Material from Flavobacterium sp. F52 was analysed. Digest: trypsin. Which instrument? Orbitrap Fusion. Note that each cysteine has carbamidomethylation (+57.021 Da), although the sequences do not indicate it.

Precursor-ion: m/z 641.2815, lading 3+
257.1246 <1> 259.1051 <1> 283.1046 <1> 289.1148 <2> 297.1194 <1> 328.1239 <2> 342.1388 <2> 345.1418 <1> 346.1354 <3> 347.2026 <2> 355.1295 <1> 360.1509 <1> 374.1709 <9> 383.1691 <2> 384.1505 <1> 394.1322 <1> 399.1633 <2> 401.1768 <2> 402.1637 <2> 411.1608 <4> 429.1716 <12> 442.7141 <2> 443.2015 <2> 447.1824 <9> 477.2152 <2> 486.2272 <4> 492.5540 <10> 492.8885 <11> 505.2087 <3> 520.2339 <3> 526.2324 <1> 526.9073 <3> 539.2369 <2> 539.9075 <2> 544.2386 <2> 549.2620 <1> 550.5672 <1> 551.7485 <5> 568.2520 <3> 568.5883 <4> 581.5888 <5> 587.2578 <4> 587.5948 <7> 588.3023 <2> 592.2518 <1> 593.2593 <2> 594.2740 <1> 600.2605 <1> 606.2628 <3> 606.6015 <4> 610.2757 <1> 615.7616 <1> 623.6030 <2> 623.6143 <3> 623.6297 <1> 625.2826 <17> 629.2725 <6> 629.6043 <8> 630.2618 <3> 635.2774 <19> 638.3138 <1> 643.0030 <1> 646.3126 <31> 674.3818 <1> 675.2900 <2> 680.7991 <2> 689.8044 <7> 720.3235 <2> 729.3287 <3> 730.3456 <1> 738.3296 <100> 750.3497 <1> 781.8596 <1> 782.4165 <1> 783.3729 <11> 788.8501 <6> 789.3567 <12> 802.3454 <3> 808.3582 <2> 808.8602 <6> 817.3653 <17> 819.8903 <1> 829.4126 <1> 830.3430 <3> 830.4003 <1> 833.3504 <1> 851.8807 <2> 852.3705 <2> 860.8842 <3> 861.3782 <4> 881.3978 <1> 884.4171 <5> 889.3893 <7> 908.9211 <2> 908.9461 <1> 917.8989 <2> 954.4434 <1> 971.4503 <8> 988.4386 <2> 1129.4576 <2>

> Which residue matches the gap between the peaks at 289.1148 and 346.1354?
The gap is 57.0206, which matches glycine (G), residue mass 57.0215.

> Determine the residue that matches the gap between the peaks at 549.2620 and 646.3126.
The gap equals 97.0506 and corresponds to proline (P), which has a residue mass of 97.0528.

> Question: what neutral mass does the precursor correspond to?
1920.823 Da, obtained as 3 × (m/z − 1.00728).

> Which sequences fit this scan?
SGGSGTPEFMSTHPSDATR, probability 99%

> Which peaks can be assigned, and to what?
GGSG internal 259.1051, b4 289.1148, b5-18 328.1239, b5 346.1354, y3 347.2026, PEF internal 374.1709, b6-18 429.1716, y8(2+) 442.7141, b6 447.1824, y9(2+) 486.2272, PEFM internal 505.2087, b7 544.2386, y5 549.2620, y10(2+) 551.7485, y17(3+) 593.2593, y11(2+) 625.2826, parent-18(3+) 635.2774, y6 646.3126, y12-18(2+) 680.7991, y12(2+) 689.8044, y13-18(2+) 729.3287, y13(2+) 738.3296, y7 783.3729, y14(2+) 788.8501, y15-18(2+) 808.3582, y15-17(2+) 808.8602, y15(2+) 817.3653, y16-18(2+) 851.8807, y16-17(2+) 852.3705, y16(2+) 860.8842, y16(2+) 13C 861.3782, y8 884.4171, y17(2+) 889.3893, y18(2+) 917.8989, y9 971.4503